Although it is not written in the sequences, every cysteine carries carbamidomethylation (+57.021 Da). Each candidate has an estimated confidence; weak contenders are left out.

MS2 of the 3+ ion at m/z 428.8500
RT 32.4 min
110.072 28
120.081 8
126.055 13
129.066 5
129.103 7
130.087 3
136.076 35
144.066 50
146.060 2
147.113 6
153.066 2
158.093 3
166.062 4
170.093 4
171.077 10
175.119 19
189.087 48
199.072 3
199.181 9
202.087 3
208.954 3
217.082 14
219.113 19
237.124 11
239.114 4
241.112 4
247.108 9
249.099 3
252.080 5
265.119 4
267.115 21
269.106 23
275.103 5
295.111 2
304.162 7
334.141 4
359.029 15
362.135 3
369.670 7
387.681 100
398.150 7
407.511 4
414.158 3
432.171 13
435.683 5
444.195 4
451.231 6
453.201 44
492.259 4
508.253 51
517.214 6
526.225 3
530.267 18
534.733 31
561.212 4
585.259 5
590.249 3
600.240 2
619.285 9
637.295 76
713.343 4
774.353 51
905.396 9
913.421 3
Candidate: DTYMHEGFER
Confidence: 99%
Calculated monoisotopic mass: 1283.5241 Da
Share of listed intensity explained: 74%
Source protein: Anthrax toxin receptor 1 (ANTXR1, Q9H6X2)
Location: 117-126
Observed mass: 1283.528 Da
Fragment ions:
110.072 28 [imm. H]
120.081 8 [imm. F]
126.055 13 [?]
129.066 5 [?]
129.103 7 [?]
130.087 3 [?]
136.076 35 [imm. Y]
144.066 50 [?]
146.060 2 [?]
147.113 6 [?]
153.066 2 [?]
158.093 3 [y1-NH3]
166.062 4 [?]
170.093 4 [?]
171.077 10 [?]
175.119 19 [y1]
189.087 48 [a2]
199.072 3 [b2-H2O]
199.181 9 [?]
202.087 3 [?]
208.954 3 [?]
217.082 14 [b2]
219.113 19 [?]
237.124 11 [internal-TY-CO]
239.114 4 [?]
241.112 4 [internal-MH-CO]
247.108 9 [internal-TY-H2O]
249.099 3 [?]
252.080 5 [?]
265.119 4 [internal-TY]
267.115 21 [internal-YM-CO]
269.106 23 [internal-MH]
275.103 5 [?]
295.111 2 [internal-YM]
304.162 7 [y2]
334.141 4 [internal-EGF]
359.029 15 [?]
362.135 3 [b3-H2O]
369.670 7 [?]
387.681 100 [y6++]
398.150 7 [internal-MHE]
407.511 4 [?]
414.158 3 [?]
432.171 13 [internal-YMH]
435.683 5 [?]
444.195 4 [y7-H2O++]
451.231 6 [y3]
453.201 44 [y7++]
492.259 4 [?]
508.253 51 [y4]
517.214 6 [?]
526.225 3 [y8-NH3++]
530.267 18 [?]
534.733 31 [y8++]
561.212 4 [internal-YMHE]
585.259 5 [y9++]
590.249 3 [?]
600.240 2 [?]
619.285 9 [y5-H2O]
637.295 76 [y5]
713.343 4 [?]
774.353 51 [y6]
905.396 9 [y7]
913.421 3 [?]

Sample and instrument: Sample organism: Homo sapiens. Fragmentation type: HCD.